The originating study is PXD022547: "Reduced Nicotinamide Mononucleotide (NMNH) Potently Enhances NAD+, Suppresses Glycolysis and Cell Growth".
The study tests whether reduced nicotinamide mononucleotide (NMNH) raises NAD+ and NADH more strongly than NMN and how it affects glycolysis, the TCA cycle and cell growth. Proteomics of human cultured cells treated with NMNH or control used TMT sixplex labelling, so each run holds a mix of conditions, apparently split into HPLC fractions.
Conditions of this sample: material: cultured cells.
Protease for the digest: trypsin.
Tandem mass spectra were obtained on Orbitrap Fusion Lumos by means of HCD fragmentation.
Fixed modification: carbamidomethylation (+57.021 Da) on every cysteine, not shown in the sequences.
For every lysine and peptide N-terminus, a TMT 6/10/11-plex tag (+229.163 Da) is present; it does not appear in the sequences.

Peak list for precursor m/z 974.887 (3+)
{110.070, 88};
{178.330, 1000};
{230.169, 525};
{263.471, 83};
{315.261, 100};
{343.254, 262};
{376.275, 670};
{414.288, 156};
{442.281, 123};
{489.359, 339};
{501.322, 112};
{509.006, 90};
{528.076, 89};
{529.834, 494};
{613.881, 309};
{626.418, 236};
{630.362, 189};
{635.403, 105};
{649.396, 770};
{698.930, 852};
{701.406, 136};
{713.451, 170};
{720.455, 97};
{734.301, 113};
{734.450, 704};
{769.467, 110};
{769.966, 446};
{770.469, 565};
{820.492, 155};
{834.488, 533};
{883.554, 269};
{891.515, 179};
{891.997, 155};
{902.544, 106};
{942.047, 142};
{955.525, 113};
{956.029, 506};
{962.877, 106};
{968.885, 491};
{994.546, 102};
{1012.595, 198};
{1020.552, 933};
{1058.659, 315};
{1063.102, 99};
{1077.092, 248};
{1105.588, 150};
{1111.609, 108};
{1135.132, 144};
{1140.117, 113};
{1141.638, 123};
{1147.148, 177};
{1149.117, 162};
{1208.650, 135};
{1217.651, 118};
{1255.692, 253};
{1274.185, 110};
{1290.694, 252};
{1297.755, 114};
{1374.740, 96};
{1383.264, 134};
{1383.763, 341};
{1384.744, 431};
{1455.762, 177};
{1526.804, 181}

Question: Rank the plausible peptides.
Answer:
  LASEAKPAAVAAENEEIGSHIK	almost certain, 99%

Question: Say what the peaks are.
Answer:
1020.552 → b16²⁺
698.930 → b10²⁺
649.396 → b9²⁺
734.450 → b11²⁺
376.275 → y1
770.469 → y5
834.488 → b13²⁺
230.169 → cleaved tag
956.029 → b15²⁺
529.834 → b6²⁺
968.885 → precursor-H2O³⁺
769.966 → b12²⁺
489.359 → y2
1058.659 → b6
613.881 → b8²⁺
883.554 → y6
343.254 → b1
1255.692 → y9
1290.694 → y21²⁺
1077.092 → b17²⁺
626.418 → y3
1012.595 → y7
630.362 → b4
1526.804 → y12
891.515 → b14²⁺
1147.148 → y18²⁺
1455.762 → y11
713.451 → y4
1149.117 → b19²⁺
414.288 → b2
701.406 → b5
1208.650 → b20-H2O²⁺
1141.638 → y8
442.281 → y6²⁺
1217.651 → b20²⁺
1140.117 → b19-H2O²⁺
501.322 → b3
1274.185 → b21²⁺
315.261 → a1
110.070 → imm. H

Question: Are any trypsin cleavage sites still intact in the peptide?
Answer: None present.

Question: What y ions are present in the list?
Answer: y1, y2, y3, y4, y5, y6, y7, y8, y9, y11, y12, y18 and y21.